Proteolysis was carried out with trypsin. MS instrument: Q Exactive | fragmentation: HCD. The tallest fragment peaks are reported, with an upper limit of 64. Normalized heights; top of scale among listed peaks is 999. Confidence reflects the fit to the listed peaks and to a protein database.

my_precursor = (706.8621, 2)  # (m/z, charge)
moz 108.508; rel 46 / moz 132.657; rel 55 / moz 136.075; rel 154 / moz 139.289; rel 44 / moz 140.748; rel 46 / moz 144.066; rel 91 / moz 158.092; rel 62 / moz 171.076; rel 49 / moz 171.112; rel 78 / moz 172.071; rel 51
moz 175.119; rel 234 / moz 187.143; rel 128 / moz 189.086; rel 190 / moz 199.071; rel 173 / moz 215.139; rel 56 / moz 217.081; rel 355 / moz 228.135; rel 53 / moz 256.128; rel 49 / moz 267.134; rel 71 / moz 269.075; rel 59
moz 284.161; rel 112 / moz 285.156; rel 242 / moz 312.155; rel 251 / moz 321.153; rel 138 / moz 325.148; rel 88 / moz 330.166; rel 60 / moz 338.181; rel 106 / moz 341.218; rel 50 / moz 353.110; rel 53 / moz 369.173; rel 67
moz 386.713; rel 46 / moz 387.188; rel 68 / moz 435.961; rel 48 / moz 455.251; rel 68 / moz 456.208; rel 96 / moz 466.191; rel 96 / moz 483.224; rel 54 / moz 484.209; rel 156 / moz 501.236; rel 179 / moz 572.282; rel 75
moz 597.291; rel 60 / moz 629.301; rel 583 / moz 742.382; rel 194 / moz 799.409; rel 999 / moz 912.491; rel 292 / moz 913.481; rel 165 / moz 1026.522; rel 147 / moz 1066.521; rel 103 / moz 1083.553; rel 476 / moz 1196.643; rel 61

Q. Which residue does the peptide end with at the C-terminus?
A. Arginine, i.e. R.

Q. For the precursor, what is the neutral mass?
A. Multiplying (m/z − 1.00728) by 2 gives a neutral mass of 1411.710 Da.

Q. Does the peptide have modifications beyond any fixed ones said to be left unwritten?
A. The answer is no.

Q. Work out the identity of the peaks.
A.
136.08 immonium Y
158.09 y1-NH3
171.11 int(IG)
172.07 int(GN)
175.12 y1
187.14 int(TI-CO)
189.09 a2
199.07 b2-H2O
215.14 int(TI)
217.08 b2
228.14 int(NL)
285.16 int(IGN)
312.16 b3-H2O
321.15 y2-NH3
330.17 b3
338.18 y2
341.22 int(LGLG)
369.17 b4-H2O
387.19 b4
483.22 b5-H2O
484.21 b5-NH3
501.24 b5
572.28 y4
597.29 b6-NH3
629.30 y5
742.38 y6
799.41 y7
912.49 b10
1026.52 y9
1066.52 y10-NH3
1083.55 y10
1196.64 y11

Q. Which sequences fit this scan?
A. DTIGNLGLGAYYR
Confidence: 99%
Close rivals: none

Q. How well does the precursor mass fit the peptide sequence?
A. That is an error of 0.0 ppm, since the calculated m/z is 706.8621.

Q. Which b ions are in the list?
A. b2, b3, b4, b5 and b10.

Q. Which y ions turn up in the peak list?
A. y1, y2, y4, y5, y6, y7, y9, y10 and y11.